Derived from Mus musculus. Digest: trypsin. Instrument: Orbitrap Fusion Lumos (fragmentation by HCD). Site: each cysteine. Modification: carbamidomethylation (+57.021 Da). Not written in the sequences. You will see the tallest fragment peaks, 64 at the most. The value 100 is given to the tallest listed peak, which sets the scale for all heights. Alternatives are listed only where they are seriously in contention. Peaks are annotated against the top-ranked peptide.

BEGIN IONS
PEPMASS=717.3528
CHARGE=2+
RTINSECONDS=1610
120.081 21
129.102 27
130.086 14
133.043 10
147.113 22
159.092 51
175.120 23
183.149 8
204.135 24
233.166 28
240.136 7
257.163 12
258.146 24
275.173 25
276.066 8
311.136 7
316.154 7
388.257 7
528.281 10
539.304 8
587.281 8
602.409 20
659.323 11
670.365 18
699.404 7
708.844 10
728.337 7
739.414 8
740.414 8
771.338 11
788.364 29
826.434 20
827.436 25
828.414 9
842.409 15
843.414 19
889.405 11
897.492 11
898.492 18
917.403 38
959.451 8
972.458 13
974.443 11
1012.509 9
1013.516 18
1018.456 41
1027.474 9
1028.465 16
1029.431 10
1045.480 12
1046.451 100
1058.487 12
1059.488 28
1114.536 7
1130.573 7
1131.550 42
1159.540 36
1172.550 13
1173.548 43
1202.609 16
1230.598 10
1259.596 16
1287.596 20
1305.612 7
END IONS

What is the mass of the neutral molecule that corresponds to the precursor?
The calculation (m/z − 1.00728) × 2 returns 1432.691 Da.

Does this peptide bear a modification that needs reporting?
None to report.

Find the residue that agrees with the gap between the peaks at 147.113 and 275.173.
The residue mass of glutamine (Q) is 128.059, which matches the gap of 128.060.

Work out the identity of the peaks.
y1 +K (147.11); y2 +Q (275.17); y3 +L (388.26); b4 (528.28); b5 +M (659.32); b6 +E (788.36); b7 +E (917.40); b8 +E (1046.45); b9 +L (1159.54); b10 +Q (1287.60); y1-H2O (129.10); y1-NH3 (130.09); y2-H2O (257.16); y2-NH3 (258.15); y7-NH3 (889.41); y8-NH3 (1018.46); y10-H2O (1259.60); b6-NH3 (771.34); b8-NH3 (1029.43); precursor-NH3^2+ (708.84)

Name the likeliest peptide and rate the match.
RIEEMEEELQK (confidence 0.99)

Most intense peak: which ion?
The ion observed at m/z 1046.451 is b8. It represents the first 8 residues (RIEEMEEE), charge 1+.

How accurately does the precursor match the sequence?
The computed m/z is 717.3507; the error is therefore +3.0 ppm.

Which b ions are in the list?
b4, b5, b6, b7, b8, b9 and b10.